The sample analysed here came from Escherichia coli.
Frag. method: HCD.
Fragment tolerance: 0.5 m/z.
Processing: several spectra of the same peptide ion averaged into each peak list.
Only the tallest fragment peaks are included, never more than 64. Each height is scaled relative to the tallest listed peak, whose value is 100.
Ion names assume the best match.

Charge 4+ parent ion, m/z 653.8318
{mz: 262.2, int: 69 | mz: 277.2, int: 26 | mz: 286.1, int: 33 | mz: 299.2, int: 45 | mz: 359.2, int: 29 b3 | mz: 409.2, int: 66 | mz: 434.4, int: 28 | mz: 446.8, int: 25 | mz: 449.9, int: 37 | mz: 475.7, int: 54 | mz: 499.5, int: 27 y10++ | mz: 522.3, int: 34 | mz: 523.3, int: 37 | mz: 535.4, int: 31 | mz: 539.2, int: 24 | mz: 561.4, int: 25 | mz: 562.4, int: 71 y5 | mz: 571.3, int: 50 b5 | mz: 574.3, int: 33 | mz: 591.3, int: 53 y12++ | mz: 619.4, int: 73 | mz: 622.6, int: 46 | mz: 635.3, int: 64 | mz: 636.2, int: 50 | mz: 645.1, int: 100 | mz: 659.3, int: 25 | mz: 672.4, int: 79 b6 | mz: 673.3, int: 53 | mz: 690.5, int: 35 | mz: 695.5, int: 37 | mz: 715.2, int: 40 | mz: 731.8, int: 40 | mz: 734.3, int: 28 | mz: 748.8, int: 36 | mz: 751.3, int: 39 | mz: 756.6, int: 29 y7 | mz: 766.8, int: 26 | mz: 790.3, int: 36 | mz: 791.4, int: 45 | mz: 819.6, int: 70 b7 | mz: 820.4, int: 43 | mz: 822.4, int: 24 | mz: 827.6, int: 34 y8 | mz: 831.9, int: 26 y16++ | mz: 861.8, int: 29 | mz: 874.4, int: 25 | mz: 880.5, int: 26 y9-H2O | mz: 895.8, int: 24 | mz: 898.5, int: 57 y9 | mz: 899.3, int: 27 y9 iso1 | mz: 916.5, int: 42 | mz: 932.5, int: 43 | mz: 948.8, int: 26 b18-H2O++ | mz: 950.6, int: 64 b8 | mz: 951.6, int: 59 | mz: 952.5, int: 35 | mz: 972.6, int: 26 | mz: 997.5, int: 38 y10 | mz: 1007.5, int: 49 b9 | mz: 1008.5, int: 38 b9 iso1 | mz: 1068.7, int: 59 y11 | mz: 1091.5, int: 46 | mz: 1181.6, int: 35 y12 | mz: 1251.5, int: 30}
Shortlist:
  TTRPDTFMGC[Carbamidomethyl]TYLAVAAGHPL[Label:13C(6)]AQK, 99%
Mods: carbamidomethylation on C10 and a heavy SILAC label on L21; Source protein: Leucine--tRNA ligase (leuS, P07813); Location: 247-270; Order not fixed by the main ion series: T1-R3, P4-D5, C10-Y12, G18-H19, P20-K24